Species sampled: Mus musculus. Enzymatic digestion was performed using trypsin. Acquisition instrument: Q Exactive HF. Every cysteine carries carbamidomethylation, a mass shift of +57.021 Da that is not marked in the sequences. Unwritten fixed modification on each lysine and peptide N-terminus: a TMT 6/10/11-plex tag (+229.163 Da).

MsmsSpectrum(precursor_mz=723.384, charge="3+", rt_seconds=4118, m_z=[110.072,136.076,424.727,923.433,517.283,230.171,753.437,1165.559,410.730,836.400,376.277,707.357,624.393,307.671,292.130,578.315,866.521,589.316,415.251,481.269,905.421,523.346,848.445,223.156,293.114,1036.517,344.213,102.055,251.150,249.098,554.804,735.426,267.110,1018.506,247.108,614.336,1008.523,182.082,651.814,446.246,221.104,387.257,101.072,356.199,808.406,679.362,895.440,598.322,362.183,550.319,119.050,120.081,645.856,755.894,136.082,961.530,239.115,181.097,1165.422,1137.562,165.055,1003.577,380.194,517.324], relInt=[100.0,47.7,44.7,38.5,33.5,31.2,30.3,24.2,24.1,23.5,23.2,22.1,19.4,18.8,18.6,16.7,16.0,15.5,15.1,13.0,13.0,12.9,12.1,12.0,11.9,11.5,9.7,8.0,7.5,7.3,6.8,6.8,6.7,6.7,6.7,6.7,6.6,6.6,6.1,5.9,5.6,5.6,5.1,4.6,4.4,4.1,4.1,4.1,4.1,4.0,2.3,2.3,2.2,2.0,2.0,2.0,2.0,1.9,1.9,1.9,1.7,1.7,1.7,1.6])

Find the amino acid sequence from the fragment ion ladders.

For precursor m/z 723.384 and charge 3+: neutral mass 2167.130 Da.

y ladder (C-terminus first), start = water + proton (19.018):
y1 376.277: +357.259 = K(+229.16)
y2 523.346: +147.069 = F
y3 624.393: +101.047 = T
y4 753.437: +129.044 = E
y5 866.521: +113.084 = L/I
y6 1003.577: +137.056 = H
End of the y ladder to MH+: 1164.56 = a stretch that the mass alone does not identify

We read the b series from the N-terminus, starting from a proton (1.007):
b1 344.213: +343.206 = N with the terminal +229.16
b2 415.251: +71.038 = A
b3 578.315: +163.064 = Y
b4 707.357: +129.042 = E
b5 836.400: +129.043 = E
b6 923.433: +87.033 = S
b7 1036.517: +113.084 = L/I
b8 1165.559: +129.042 = E

Matched peptide: NAYEESLEHLETFK. Calculated mass: 2167.120 Da. Caveat: nothing in these steps tells L from I.

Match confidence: 0.99
Interpreted peaks: immonium E (102.055), immonium H (110.072), immonium F (120.081), immonium Y (136.076), int(HL-CO) (223.156), whole tag (230.171), int(EH-CO) (239.115), int(EH-H2O) (249.098), int(HL) (251.150), int(EH) (267.110), int(YE) (293.114), b(1) (344.213), int(LEH-H2O) (362.183), y(1) (376.277), int(LEH) (380.194), a(2) (387.257), b(2) (415.251), y(2) (523.346), a(3) (550.319), b(3) (578.315), y(3) (624.393), b(9)++ (651.814), a(4) (679.362), b(4) (707.357), y(4)-H2O (735.426), y(4) (753.437), a(5) (808.406), b(5) (836.400), y(5) (866.521), a(6) (895.440), b(6)-H2O (905.421), b(6) (923.433), y(6) (1003.577), a(7) (1008.523), b(7)-H2O (1018.506), b(7) (1036.517), a(8) (1137.562), b(8) (1165.559)